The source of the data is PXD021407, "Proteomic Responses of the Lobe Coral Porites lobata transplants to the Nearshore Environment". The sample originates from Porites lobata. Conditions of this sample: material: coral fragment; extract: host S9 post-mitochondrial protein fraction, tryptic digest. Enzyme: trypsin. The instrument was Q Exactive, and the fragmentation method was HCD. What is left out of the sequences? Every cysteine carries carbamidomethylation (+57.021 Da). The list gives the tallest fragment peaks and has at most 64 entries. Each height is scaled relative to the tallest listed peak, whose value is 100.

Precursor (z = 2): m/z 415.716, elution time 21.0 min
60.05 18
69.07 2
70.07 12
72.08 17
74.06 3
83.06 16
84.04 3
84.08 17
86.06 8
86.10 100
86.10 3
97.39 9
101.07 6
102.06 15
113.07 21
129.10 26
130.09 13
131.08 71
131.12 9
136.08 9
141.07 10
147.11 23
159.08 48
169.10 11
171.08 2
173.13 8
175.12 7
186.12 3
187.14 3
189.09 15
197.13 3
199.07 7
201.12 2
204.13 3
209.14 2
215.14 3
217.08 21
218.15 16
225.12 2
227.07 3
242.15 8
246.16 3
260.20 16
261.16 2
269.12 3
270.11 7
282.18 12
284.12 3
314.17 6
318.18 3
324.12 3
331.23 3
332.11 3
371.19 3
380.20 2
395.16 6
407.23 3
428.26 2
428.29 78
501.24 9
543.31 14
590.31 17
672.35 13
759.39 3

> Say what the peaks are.
y1 +K: 147.11
y2 +L: 260.20
y3 +A: 331.23
y4 +P: 428.29
y5 +D: 543.31
y6 +E: 672.35
y7 +S: 759.39
y7 2+: 380.20
b2 +AS: 159.08
y1-H2O: 129.10
y1-NH3: 130.09
y7-H2O 2+: 371.19
b2-H2O: 141.07
b3-H2O: 270.11
a2: 131.08
internal-PA: 169.10
internal-SE-CO: 189.09
internal-SE-H2O: 199.07
internal-SE: 217.08
internal-PAL: 282.18
internal-DPA: 284.12
internal-SED: 332.11
imm(S): 60.05
imm(P): 70.07
imm(E-H2O): 84.04
imm(K-NH3): 84.08
imm(L/I): 86.10
imm(E): 102.06

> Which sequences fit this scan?
1. ASEDPALK (prob. 0.99)

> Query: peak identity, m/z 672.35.
m/z 672.35 is assigned as y6, that is, the last 6 residues (EDPALK), charge 1+.

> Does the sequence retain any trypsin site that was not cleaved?
No missed sites.